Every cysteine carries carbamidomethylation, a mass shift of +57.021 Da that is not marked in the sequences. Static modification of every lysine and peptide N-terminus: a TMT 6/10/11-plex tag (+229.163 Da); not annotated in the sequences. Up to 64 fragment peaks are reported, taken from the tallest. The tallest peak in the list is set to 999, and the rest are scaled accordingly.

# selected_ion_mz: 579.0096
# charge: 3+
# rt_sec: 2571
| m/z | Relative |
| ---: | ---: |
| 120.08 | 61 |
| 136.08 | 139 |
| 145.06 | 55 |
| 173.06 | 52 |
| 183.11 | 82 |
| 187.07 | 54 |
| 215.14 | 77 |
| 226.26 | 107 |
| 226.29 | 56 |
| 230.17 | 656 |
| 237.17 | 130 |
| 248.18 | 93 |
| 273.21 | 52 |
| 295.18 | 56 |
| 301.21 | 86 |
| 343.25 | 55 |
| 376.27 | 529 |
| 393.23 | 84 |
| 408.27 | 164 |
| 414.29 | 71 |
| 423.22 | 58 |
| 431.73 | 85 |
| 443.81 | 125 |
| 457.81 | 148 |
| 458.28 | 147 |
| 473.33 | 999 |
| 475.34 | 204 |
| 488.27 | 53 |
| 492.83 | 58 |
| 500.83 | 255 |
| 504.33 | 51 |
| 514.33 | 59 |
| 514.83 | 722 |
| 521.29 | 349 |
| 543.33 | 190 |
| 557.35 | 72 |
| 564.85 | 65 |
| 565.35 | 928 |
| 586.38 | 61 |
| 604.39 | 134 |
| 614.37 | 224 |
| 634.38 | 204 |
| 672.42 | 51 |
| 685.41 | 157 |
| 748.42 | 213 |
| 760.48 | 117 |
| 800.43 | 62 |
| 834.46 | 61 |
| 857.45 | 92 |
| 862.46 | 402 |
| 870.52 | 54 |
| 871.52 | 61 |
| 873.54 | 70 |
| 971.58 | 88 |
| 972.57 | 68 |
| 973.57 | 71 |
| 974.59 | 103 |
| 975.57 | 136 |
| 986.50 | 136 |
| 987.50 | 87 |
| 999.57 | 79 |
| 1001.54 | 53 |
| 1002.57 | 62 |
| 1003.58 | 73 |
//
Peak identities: y1 +K 376.27 | y2 +P 473.33 | y2 2+ 237.17 | y5 +STV 760.48 | b1 +Y 393.23 | b2 +Q 521.29 | b3 +I 634.38 | b4 +N 748.42 | b5 +N 862.46 | a5 834.46 | immonium Y 136.08 | intact tag 230.17
Interpretation: YQINNISTVPK [99%]
Calculated mass: 1734.0082 Da
Intensity explained: 38%
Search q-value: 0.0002
Protein's organism: Homo sapiens
Precursor neutral mass: 1734.007 Da
Order not shown by the fragments: S7-V9

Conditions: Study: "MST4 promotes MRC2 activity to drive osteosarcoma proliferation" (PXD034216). In terms of species, the sample is from Homo sapiens. Conditions of this sample: strain: SaOS-2; material: osteosarcoma cells; tmt mix: MST4 overexpression and empty vector control, three replicates each. The proteins had been digested by trypsin. Fragmentation was carried out by HCD, with Orbitrap Fusion as the instrument.